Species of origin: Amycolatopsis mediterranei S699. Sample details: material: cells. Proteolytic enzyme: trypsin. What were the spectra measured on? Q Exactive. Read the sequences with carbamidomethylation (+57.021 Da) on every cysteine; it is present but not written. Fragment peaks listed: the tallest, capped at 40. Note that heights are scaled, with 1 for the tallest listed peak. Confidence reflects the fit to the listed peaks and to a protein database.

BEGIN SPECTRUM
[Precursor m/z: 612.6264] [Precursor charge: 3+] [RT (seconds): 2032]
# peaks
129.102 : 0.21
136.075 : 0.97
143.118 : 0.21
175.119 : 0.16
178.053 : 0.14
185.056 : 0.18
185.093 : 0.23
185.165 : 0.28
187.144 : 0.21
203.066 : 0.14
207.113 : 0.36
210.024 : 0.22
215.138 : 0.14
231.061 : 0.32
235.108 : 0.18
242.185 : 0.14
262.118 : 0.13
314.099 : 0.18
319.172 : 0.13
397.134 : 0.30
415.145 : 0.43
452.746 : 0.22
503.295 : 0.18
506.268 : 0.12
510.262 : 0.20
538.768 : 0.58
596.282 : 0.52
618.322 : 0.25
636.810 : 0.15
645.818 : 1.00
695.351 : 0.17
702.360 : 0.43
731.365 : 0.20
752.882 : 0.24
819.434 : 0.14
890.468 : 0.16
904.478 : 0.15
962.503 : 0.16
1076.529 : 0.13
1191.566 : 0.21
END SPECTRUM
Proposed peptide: DDTTIVDGDGTKDAISGR
ID confidence: very strong
Modifications: none | Chemical formula: C73H122N22O33 | Error: +1.6 ppm | Explained intensity: 57% | Bond coverage: 12 of 17 | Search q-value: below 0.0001 | Order taken from the database: G10-K12, A14-I15, S16-G17
Interpreted peaks:
175.119: y1+
187.144: internal TI-CO
203.066: a2+
215.138: internal TI
231.061: b2+
314.099: b3-H2O+
319.172: y3+
415.145: b4-H2O+
452.746: y9++
503.295: y5+
510.262: y10++
538.768: y11++
596.282: y12++
618.322: y6+
636.810: y13-H2O++
645.818: y13++
702.360: y14++
752.882: y15++
904.478: y9+
1076.529: y11+
1191.566: y12+